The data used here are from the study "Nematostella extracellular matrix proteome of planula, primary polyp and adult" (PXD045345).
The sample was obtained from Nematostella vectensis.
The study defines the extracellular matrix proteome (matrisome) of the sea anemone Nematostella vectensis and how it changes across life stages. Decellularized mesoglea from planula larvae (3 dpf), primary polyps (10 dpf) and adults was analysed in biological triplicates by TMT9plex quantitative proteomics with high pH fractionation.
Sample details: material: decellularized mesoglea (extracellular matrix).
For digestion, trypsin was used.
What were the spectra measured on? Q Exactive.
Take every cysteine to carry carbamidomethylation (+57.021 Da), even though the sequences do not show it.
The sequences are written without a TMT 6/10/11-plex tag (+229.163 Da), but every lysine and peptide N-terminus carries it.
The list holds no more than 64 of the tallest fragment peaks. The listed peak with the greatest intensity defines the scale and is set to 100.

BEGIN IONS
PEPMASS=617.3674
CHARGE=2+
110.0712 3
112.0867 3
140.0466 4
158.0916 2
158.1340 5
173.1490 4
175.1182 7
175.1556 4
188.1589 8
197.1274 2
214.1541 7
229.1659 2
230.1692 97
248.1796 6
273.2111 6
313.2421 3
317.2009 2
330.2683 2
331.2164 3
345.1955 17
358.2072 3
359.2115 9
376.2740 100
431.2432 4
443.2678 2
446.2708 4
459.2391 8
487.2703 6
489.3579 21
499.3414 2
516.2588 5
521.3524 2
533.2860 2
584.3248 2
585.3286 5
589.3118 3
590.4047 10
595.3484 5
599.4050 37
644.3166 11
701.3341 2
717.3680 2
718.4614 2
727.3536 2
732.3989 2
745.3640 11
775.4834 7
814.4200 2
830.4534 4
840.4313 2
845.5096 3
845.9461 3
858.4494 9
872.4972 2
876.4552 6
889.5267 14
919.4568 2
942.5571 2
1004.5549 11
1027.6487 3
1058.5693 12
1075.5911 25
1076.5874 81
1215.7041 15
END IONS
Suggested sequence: DNGQTLK - 0.90
Modifications: only the fixed ones; Formula: C47[13C]8H94N12[15N]2O17; Theoretical neutral mass: 1232.7130 Da; Explained intensity: 51%; Protein's organism: Nematostella vectensis; Residues the ladder does not order: none
Marked peaks: 230.1692 tag ion; 317.2009 a1; 345.1955 b1; 376.2740 y1; 431.2432 a2; 459.2391 b2; 489.3579 y2; 516.2588 b3; 590.4047 y3; 644.3166 b4; 717.3680 a5; 718.4614 y4; 727.3536 b5-18; 745.3640 b5; 775.4834 y5; 830.4534 a6; 840.4313 b6-18; 858.4494 b6; 872.4972 y6-17; 889.5267 y6